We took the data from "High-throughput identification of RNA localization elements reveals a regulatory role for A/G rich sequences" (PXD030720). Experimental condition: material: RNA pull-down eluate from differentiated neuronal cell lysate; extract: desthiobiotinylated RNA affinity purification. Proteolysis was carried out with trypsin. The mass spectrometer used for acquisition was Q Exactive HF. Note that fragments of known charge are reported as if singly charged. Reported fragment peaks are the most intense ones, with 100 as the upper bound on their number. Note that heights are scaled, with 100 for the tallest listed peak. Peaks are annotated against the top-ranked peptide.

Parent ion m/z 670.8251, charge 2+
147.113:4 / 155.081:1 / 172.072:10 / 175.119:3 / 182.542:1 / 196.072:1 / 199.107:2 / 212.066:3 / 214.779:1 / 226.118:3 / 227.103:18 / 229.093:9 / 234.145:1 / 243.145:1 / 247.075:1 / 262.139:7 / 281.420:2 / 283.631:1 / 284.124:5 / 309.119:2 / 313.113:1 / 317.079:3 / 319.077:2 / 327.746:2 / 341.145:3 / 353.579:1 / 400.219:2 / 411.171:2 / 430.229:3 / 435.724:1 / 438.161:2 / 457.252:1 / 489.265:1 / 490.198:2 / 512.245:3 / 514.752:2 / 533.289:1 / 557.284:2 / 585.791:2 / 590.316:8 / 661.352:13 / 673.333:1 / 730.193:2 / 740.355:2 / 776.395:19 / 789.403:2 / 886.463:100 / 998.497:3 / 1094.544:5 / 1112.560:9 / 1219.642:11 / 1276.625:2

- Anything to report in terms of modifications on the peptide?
  No modification to report.

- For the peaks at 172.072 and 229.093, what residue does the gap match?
  With a residue mass of 57.021, glycine (G) matches the gap of 57.021.

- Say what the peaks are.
  y8 (886.46); internal PE (227.10); y6 (661.35); b2 (172.07); y10 (1112.56); b3 (229.09); y5 (590.32); y2 (262.14); y10-H2O (1094.54); internal GPE (284.12); y1 (147.11); internal GGPE (341.15); internal PQ (226.12); internal PQATN (512.25); b3-NH3 (212.07); internal PE-CO (199.11); b4-NH3 (309.12); y7 (789.40); internal ATNI (400.22); b5-NH3 (438.16); y4 (489.27); internal GP (155.08)

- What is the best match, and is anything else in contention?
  {"NGGPEPQATNIDK": 0.99}

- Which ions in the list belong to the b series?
  b2 and b3.

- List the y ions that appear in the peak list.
  y1, y2, y4, y5, y6, y7, y8 and y10.